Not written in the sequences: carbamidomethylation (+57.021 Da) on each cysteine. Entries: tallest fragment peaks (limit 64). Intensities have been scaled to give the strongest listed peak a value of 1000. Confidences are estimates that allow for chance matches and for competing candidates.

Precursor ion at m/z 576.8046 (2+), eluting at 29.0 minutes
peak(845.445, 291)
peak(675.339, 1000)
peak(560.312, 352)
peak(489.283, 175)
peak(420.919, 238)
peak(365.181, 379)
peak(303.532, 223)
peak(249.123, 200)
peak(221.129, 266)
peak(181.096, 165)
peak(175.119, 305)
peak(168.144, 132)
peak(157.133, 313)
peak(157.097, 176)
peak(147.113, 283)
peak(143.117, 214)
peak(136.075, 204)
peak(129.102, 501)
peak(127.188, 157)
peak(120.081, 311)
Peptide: (-17.03)-QPVGIDASNLR (secure, 99%)
Elemental formula: C49H81N15O17; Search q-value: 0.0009; Protein match: Ribosomal protein L24 (H312_03322, A0A059EX28); Residues: 94-104; Species: Anncaliia algerae; Neutral mass: 1151.595 Da
Fragment assignments: 129.102 is int(VG-CO); 157.097 is int(VG); 175.119 is y1; 181.096 is a2; 365.181 is b4; 489.283 is y4; 560.312 is y5; 675.339 is y6; 845.445 is y8

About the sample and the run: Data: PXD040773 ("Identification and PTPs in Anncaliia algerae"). The material is from Anncaliia algerae. Sample conditions: material: purified polar tubes from germinated spores; extract: sequential extract: 2.5% SDS, then 2.5% SDS with 100 mM DTT. The peptides result from digestion with trypsin. Spectra were recorded on Q Exactive HF using HCD fragmentation.